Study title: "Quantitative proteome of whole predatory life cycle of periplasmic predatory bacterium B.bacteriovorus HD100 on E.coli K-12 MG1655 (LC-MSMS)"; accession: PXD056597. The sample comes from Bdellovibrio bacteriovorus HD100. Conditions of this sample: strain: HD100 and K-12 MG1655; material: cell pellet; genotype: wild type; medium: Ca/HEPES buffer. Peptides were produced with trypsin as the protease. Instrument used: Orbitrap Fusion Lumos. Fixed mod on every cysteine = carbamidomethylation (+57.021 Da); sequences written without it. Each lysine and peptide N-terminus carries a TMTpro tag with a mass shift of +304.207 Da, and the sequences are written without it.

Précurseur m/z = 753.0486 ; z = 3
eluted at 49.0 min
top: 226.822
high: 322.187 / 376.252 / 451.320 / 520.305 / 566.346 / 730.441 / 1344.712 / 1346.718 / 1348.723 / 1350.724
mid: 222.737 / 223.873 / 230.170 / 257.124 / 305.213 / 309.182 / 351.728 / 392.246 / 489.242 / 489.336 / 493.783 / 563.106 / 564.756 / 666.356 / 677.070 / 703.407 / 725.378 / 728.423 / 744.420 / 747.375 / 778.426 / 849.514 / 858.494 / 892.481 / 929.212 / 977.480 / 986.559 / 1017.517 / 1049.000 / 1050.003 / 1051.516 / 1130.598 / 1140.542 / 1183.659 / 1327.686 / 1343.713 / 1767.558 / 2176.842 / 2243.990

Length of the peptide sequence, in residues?
13 residues in total.

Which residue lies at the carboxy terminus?
Lysine (K)

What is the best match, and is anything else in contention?
SQPIQQMYCNHDK
Chance of being right: 0.99
Other contenders: -

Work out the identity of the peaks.
305.213 tag ion | 392.246 b(1) | 451.320 y(1) | 489.242 y(5)++ | 520.305 b(2) | 566.346 y(2) | 703.407 y(3) | 730.441 b(4) | 747.375 prec-NH3+++ | 858.494 b(5) | 977.480 y(5) | 986.559 b(6) | 1140.542 y(6)
Likely interfering peptide: ALSSDNYK, 2+, precursor 753.43. Ions: 489.336 b(2) | 728.423 y(3) | 778.426 b(5) | 1017.517 y(6) | 1130.598 y(7)